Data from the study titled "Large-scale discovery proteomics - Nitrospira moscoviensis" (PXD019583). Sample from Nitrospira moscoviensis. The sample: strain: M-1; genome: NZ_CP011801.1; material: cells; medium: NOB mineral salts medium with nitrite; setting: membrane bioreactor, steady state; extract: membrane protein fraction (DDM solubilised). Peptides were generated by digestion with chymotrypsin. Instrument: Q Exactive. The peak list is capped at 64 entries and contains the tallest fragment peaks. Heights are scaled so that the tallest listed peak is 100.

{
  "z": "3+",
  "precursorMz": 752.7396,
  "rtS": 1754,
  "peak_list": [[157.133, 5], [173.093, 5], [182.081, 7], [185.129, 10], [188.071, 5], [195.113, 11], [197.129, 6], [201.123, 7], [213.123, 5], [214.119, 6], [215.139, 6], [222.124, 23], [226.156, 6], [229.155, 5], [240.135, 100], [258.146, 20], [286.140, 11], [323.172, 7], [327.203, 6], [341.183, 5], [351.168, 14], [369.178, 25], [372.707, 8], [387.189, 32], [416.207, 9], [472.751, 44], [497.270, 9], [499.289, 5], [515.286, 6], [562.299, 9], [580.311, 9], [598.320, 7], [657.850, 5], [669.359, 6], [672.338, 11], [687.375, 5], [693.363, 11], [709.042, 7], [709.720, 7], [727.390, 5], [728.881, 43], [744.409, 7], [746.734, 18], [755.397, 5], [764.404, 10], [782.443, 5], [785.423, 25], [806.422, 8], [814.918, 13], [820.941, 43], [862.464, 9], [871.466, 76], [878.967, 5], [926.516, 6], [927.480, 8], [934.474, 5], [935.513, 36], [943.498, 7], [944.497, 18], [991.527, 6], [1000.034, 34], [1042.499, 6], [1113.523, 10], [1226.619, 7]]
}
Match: EKEKTAIAAALADAENRARDL, very high, 99%
Mods: none
Chemical formula: C94H162N30O34
Calculated mass: 2255.1870 Da
Matched intensity: 75%
Cleavages seen: 11 of 20
Taxon: Nitrospira moscoviensis
Order not shown by the fragments: A10-D13, A14-E15, N16-L21
Annotation: 240.135 b2-H2O, 871.466 y17++, 472.751 y8++, 728.881 y14++, 820.941 y16++, 935.513 y18++, 1000.034 y19++, 387.189 b3, 369.178 b3-H2O, 785.423 y15++, 258.146 b2, 746.734 parent-H2O+++, 944.497 y8, 693.363 y13++, 1113.523 y10-NH3, 185.129 internal-AI, 497.270 b4-H2O, 862.464 y17-H2O++, 372.707 y6++, 744.409 y6, 709.720 y20+++, 1226.619 y11-NH3, 598.320 b5-H2O, 327.203 internal-AIAA, 1042.499 y9-NH3, 926.516 y18-H2O++, 991.527 y19-NH3++, 515.286 b4, 669.359 b6-H2O, 214.119 internal-AAA, 157.133 internal-AI-CO, 657.850 y12++, 727.390 y6-NH3, 687.375 b6, 173.093 internal-TA, 782.443 b7-H2O